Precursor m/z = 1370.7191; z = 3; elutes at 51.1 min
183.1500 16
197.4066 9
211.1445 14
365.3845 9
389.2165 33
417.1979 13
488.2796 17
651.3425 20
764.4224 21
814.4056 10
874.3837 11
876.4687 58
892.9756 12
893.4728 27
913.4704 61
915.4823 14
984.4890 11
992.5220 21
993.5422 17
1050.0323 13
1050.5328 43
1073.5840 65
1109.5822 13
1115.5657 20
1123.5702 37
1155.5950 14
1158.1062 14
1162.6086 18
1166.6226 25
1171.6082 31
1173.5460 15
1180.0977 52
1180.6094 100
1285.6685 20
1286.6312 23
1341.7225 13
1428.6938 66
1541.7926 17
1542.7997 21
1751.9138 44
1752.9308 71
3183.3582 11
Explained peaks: y4+ (389.2165) | y5+ (488.2796) | y6+ (651.3425) | y7+ (764.4224) | y8+ (893.4728) | y9+ (992.5220) | y10+ (1155.5950) | y13+ (1428.6938) | y16+ (1751.9138) | y16++ (876.4687) | b4+ (417.1979) | b10+ (1073.5840) | b14+ (1541.7926) | b19++ (1050.0323) | b20++ (1123.5702) | b21++ (1180.0977) | b24++ (1341.7225) | b8-H2O+ (814.4056) | b21-NH3++ (1171.6082) | internal LP-CO (183.1500) | internal LP (211.1445) | b21++ iso1 (1180.6094) | b14+ iso1 (1542.7997) | y16+ iso1 (1752.9308)
First choice: STLDNTSLKLPKENLEAEDFLPLLGTDYVELYVGNAK, probability 90%
Mods: none
Calculated monoisotopic mass: 4109.1096 Da
Error: +6.3 ppm
Explained intensity: 70%
Bonds covered: 14 of 36
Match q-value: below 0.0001
Source protein: 4-hydroxyphenylpyruvate dioxygenase (Celly_1077, F0REV1)
Taxon: Cellulophaga lytica

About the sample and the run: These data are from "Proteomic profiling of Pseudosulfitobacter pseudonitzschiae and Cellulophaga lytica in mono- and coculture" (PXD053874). Species listed for the study: Cellulophaga lytica and Pseudosulfitobacter pseudonitzschiae. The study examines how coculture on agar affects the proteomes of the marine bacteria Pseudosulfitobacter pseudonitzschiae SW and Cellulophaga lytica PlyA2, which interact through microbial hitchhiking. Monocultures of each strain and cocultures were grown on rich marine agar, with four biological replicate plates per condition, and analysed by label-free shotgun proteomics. Experimental condition: material: cells from agar colonies; medium: RMAR agar (1.2% agar). The sample was digested using trypsin. Data were collected with HCD fragmentation on Orbitrap Exploris 480.